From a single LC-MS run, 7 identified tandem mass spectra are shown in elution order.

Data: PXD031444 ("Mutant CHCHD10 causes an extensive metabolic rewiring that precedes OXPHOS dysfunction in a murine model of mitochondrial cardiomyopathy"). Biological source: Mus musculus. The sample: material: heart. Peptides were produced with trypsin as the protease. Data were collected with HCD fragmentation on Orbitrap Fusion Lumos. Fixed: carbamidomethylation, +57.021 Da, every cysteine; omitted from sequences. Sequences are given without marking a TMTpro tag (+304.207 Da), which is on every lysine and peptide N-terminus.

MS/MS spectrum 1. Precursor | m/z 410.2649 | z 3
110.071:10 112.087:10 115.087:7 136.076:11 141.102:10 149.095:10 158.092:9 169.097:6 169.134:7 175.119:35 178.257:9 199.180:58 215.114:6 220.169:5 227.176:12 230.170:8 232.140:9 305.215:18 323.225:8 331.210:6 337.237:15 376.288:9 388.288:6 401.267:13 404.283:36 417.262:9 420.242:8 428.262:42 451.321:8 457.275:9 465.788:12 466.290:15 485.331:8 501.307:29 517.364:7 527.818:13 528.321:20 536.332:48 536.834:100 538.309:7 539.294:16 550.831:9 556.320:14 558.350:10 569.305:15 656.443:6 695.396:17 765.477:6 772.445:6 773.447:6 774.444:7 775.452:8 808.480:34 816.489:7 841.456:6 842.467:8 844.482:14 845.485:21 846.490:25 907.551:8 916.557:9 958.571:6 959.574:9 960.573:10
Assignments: 175.119 -> y1 | 232.140 -> y2 | 331.210 -> y3 | 428.262 -> y4 | 556.320 -> y5 | 404.283 -> b1 | 517.364 -> b2 | 337.237 -> b3 2+ | 401.267 -> b4 2+ | 158.092 -> y1-NH3 | 215.114 -> y2-NH3 | 539.294 -> y5-NH3 | 695.396 -> y6-NH3 | 808.480 -> y7-NH3 | 656.443 -> b3-NH3 | 376.288 -> a1 | 112.087 -> immonium R-NH3 | 305.215 -> tag ion
Peptide matches:
#1 VIRQPVGR, 99%
Theoretical neutral mass: 1227.7736 Da
Mass error: -0.6 ppm
Backbone bonds with an ion: 7 of 7
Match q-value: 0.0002
Protein match: Amine oxidase [flavin-containing] A (Maoa, Q64133)
Protein positions: 422-429
Measured neutral mass: 1227.773 Da
Order not fixed by the main ion series: none

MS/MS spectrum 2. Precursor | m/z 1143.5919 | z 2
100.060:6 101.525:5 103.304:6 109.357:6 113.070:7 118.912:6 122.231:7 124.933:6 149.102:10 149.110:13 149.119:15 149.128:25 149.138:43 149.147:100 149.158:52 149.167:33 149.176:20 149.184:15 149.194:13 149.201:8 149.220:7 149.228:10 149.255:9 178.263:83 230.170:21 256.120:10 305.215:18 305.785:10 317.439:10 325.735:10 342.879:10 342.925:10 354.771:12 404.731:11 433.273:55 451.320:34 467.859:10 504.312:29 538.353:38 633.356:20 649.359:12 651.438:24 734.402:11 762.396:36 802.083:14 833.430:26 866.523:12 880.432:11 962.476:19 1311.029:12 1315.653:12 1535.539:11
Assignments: 451.320 -> y1 | 538.353 -> y2 | 651.438 -> y3 | 866.523 -> y5 | 433.273 -> b1 | 504.312 -> b2 | 633.356 -> b3 | 762.396 -> b4 | 833.430 -> b5 | 962.476 -> b6 | 734.402 -> a4 | 305.215 -> tag ion
Peptide matches:
#1 QAEEAEEQSNTNLSK, 99%
Theoretical neutral mass: 2285.1632 Da
Mass error: +2.6 ppm
Backbone bonds with an ion: 10 of 14
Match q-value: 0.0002
Protein match: Myosin-2 (Myh2, G3UW82)
Protein positions: 1888-1902
Measured neutral mass: 2285.169 Da
Order not fixed by the main ion series: E7-N10, T11-N12

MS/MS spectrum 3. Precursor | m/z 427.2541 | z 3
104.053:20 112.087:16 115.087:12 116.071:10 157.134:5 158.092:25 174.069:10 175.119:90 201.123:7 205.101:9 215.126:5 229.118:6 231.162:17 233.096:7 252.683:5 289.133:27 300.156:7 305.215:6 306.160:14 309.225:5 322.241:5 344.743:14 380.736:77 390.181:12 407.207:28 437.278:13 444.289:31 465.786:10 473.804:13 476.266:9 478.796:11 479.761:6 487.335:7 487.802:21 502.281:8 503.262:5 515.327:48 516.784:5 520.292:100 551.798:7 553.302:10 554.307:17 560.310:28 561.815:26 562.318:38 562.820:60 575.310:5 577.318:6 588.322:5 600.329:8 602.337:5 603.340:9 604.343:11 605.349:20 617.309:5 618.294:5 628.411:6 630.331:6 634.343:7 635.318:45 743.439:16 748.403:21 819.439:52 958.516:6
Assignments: 175.119 -> y1 | 306.160 -> y2 | 407.207 -> y3 | 520.292 -> y4 | 635.318 -> y5 | 748.403 -> y6 | 819.439 -> y7 | 231.162 -> b1 2+ | 380.736 -> b4 2+ | 437.278 -> b5 2+ | 487.802 -> b6 2+ | 158.092 -> y1-NH3 | 289.133 -> y2-NH3 | 390.181 -> y3-NH3 | 502.281 -> y4-H2O | 503.262 -> y4-NH3 | 617.309 -> y5-H2O | 618.294 -> y5-NH3 | 515.327 -> b2-NH3 | 628.411 -> b3-NH3 | 743.439 -> b4-NH3 | 478.796 -> b6-H2O 2+ | 201.123 -> int(LD-CO) | 205.101 -> int(TM-CO) | 229.118 -> int(LD) | 233.096 -> int(TM) | 300.156 -> int(ALD) | 104.053 -> immonium M | 112.087 -> immonium R-NH3 | 305.215 -> tag ion
Peptide matches:
#1 RALDLTMR, 99%
Theoretical neutral mass: 1278.7403 Da
Mass error: +0.1 ppm
Backbone bonds with an ion: 7 of 7
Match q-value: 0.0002
Protein match: Cytochrome b-c1 complex subunit 7 (Uqcrb, Q9D855)
Protein positions: 65-72
Measured neutral mass: 1278.740 Da
Order not fixed by the main ion series: none

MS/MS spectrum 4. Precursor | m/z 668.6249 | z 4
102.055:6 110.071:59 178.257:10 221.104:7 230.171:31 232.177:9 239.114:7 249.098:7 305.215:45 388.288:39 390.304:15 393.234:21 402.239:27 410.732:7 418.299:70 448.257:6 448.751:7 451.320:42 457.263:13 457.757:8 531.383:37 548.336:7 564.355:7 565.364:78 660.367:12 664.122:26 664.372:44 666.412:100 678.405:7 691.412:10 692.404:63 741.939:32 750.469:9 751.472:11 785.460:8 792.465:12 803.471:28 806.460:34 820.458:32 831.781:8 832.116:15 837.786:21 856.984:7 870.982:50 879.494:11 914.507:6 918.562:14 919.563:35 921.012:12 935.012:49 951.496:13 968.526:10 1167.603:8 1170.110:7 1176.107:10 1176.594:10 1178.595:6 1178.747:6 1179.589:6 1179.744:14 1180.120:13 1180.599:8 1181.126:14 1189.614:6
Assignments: 451.320 -> y1 | 565.364 -> y2 | 666.412 -> y3 | 803.471 -> y4 | 402.239 -> y4 2+ | 1189.614 -> y7 | 418.299 -> b1 | 531.383 -> b2 | 691.412 -> b3 | 820.458 -> b4 | 951.496 -> b5 | 692.404 -> b6 2+ | 741.939 -> b7 2+ | 806.460 -> b8 2+ | 870.982 -> b9 2+ | 935.012 -> b10 2+ | 548.336 -> y2-NH3 | 785.460 -> y4-H2O | 393.234 -> y4-H2O 2+ | 914.507 -> y5-NH3 | 457.263 -> y5-H2O 2+ | 457.757 -> y5-NH3 2+ | 390.304 -> a1 | 792.465 -> a4 | 664.122 -> precursor-H2O 4+ | 664.372 -> precursor-NH3 4+ | 221.104 -> int(HT-H2O) | 239.114 -> int(HT) | 564.355 -> int(MK) | 102.055 -> immonium E | 110.071 -> immonium H | 305.215 -> tag ion
Peptide matches:
#1 LICEMKVEEQHTNK, 99%
Theoretical neutral mass: 2670.4655 Da
Mass error: +1.9 ppm
Backbone bonds with an ion: 13 of 13
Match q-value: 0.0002
Protein match: Acyl-coenzyme A thioesterase 13 (Acot13, Q9CQR4)
Protein positions: 38-51
Measured neutral mass: 2670.470 Da
Order not fixed by the main ion series: none

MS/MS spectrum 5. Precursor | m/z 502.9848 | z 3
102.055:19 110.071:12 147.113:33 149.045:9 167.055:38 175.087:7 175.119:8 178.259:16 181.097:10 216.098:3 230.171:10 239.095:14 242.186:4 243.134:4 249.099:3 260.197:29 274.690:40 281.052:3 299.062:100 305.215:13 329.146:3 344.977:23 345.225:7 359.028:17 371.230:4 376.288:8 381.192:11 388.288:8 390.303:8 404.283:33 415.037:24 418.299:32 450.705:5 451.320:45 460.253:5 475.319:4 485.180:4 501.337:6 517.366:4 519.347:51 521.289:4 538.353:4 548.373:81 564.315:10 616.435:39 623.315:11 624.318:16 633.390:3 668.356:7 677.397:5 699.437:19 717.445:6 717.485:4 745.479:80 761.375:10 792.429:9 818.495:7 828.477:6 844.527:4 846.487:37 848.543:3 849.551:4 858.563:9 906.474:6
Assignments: 451.320 -> y1 | 548.373 -> y2 | 274.690 -> y2 2+ | 418.299 -> b1 | 519.347 -> b2 | 717.445 -> b4 | 846.487 -> b5 | 501.337 -> b2-H2O | 699.437 -> b4-H2O | 828.477 -> b5-H2O | 390.303 -> a1 | 818.495 -> a5 | 102.055 -> immonium E | 305.215 -> tag ion
Peptide matches:
#1 ITPTELPK, 99%
Theoretical neutral mass: 1505.9314 Da
Mass error: +0.8 ppm
Backbone bonds with an ion: 6 of 7
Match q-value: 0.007
Protein match: Intersectin-1 (Itsn1, Q9Z0R4)
Protein positions: 1136-1143
Measured neutral mass: 1505.933 Da
Order not fixed by the main ion series: P3-T4

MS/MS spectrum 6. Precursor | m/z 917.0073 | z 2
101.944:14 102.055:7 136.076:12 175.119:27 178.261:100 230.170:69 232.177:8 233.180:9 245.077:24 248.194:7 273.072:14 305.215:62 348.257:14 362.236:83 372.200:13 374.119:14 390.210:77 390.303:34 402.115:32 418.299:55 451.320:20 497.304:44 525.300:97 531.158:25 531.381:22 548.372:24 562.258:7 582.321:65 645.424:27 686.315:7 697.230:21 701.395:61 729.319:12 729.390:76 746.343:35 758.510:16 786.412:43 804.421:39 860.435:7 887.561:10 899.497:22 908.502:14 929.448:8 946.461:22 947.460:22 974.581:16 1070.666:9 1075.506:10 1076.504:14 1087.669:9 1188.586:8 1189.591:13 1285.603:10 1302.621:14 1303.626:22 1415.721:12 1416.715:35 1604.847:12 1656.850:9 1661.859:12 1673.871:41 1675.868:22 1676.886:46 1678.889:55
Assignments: 175.119 -> y1 | 390.210 -> y3 | 562.258 -> y5 | 746.343 -> y7 | 946.461 -> y9 | 1075.506 -> y10 | 1188.586 -> y11 | 1302.621 -> y12 | 1415.721 -> y13 | 418.299 -> b1 | 531.381 -> b2 | 645.424 -> b3 | 758.510 -> b4 | 887.561 -> b5 | 974.581 -> b6 | 1087.669 -> b7 | 372.200 -> y3-H2O | 729.319 -> y7-NH3 | 1285.603 -> y12-NH3 | 390.303 -> a1 | 102.055 -> immonium E | 305.215 -> tag ion | 947.460 -> y9 isotope
Peptide matches:
#1 LLNLESLPSGDQSR, 99%
Theoretical neutral mass: 1831.9964 Da
Mass error: +2.0 ppm
Backbone bonds with an ion: 10 of 13
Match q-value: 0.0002
Protein match: ATP-dependent RNA helicase SUPV3L1, mitochondrial (Supv3l1, Q80YD1)
Protein positions: 685-698
Measured neutral mass: 1832.000 Da
Order not fixed by the main ion series: P8-S9, G10-D11, Q12-S13

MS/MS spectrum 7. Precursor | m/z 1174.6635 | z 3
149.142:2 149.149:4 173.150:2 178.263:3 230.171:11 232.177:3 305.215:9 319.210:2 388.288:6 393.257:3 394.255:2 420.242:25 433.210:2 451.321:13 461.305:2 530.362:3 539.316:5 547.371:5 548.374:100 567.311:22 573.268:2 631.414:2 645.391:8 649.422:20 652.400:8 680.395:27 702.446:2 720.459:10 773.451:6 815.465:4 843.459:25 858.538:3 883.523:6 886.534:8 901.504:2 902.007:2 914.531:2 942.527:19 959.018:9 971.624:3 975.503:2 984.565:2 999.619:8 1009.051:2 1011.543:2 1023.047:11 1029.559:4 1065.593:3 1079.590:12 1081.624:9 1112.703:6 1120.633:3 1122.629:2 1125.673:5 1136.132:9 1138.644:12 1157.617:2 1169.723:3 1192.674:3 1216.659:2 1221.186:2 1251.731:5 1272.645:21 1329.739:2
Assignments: 451.321 -> y1 | 548.374 -> y2 | 649.422 -> y3 | 720.459 -> y4 | 883.523 -> y5 | 984.565 -> y6 | 1081.624 -> y7 | 1138.644 -> y8 | 1251.731 -> y9 | 1125.673 -> y15 2+ | 420.242 -> b1 | 567.311 -> b2 | 680.395 -> b3 | 843.459 -> b4 | 942.527 -> b5 | 1029.559 -> b6 | 1157.617 -> b7 | 1272.645 -> b8 | 901.504 -> b10 2+ | 959.018 -> b11 2+ | 1023.047 -> b12 2+ | 1079.590 -> b13 2+ | 1136.132 -> b14 2+ | 1192.674 -> b15 2+ | 1221.186 -> b16 2+ | 530.362 -> y2-H2O | 631.414 -> y3-H2O | 702.446 -> y4-H2O | 1120.633 -> y8-H2O | 1011.543 -> b6-H2O | 539.316 -> a2 | 652.400 -> a3 | 815.465 -> a4 | 914.531 -> a5 | 433.210 -> int(PTYA) | 645.391 -> int(DPK) | 773.451 -> int(QDPK) | 886.534 -> int(PKDQL) | 999.619 -> int(PKDQLL) | 305.215 -> tag ion | 902.007 -> b10 2+ isotope
Peptide matches:
#1 DFIYVSQDPKDQLLLGPTYATPK, 99%
Theoretical neutral mass: 3520.9639 Da
Mass error: +1.4 ppm
Backbone bonds with an ion: 21 of 22
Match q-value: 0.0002
Protein match: Trifunctional enzyme subunit beta, mitochondrial (Hadhb, Q99JY0)
Protein positions: 340-362
Measured neutral mass: 3520.969 Da
Order not fixed by the main ion series: P9-K10